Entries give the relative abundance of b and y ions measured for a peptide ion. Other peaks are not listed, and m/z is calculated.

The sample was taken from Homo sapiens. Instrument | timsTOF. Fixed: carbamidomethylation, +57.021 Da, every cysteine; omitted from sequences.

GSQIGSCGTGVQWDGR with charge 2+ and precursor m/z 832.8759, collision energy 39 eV
• 232.140; 39 (y2)
• 273.119; 100 (b3)
• 347.167; 37 (y3)
• 386.203; 5 (b4)
• 443.225; 30 (b5)
• 533.247; 45 (y4)
• 661.305; 40 (y5)
• 690.288; 71 (b7)
• 747.309; 61 (b8)
• 760.374; 20 (y6)
• 817.395; 47 (y7)
• 848.357; 42 (b9)
• 918.443; 37 (y8)
• 975.464; 32 (y9)
• 1004.447; 27 (b11)
• 1132.505; 79 (b12)
• 1135.495; 24 (y10)
• 1222.527; 12 (y11)
• 1279.548; 5 (y12)
• 1392.632; 46 (y13)

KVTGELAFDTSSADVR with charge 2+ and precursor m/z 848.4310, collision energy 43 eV
• 515.282; 91 (b5)
• 628.366; 66 (b6)
• 634.315; 100 (y6)
• 699.404; 67 (b7)
• 735.363; 62 (y7)
• 850.390; 58 (y8)
• 1068.496; 78 (y10)

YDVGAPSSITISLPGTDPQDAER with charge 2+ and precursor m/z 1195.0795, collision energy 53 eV
• 375.199; 100 (y3)
• 435.187; 48 (b4)
• 490.226; 46 (y4)
• 618.284; 57 (y5)
• 690.309; 62 (b7)
• 715.337; 66 (y6)
• 830.364; 97 (y7)
• 890.425; 86 (b9)
• 988.433; 78 (y9)
• 991.473; 9 (b10)
• 1085.486; 71 (y10)
• 1191.589; 29 (b12)
• 1198.570; 36 (y11)
• 1285.602; 11 (y12)
• 1304.673; 53 (b13)
• 1398.686; 12 (y13)

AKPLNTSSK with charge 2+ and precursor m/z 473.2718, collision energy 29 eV
• 422.225; 24 (y4)
• 536.267; 28 (y5)
• 625.367; 43 (b6)
• 649.352; 55 (y6)
• 746.404; 100 (y7)

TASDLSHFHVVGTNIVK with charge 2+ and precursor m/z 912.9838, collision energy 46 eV
• 246.181; 88 (y2)
• 359.265; 100 (y3)
• 375.151; 91 (b4)
• 488.235; 100 (b5)
• 574.356; 80 (y5)
• 631.377; 51 (y6)
• 712.326; 62 (b7)
• 730.446; 26 (y7)
• 859.394; 29 (b8)
• 966.573; 89 (y9)
• 1095.522; 85 (b10)
• 1194.590; 74 (b11)
• 1337.732; 95 (y12)

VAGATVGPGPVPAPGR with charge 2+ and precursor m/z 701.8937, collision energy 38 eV
• 400.219; 33 (b5)
• 400.230; 51 (y4)
• 499.287; 91 (b6)
• 693.404; 100 (y7)
• 904.500; 80 (y10)
• 906.504; 38 (b11)
• 1003.557; 54 (b12)
• 1003.568; 38 (y11)

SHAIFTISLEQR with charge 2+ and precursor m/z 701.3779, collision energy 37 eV
• 225.098; 100 (b2)
• 296.135; 56 (b3)
• 409.219; 66 (b4)
• 432.220; 68 (y3)
• 545.304; 35 (y4)
• 632.336; 44 (y5)
• 745.420; 84 (y6)
• 770.420; 33 (b7)
• 846.468; 15 (y7)
• 993.536; 38 (y8)
• 1106.620; 53 (y9)
• 1177.658; 53 (y10)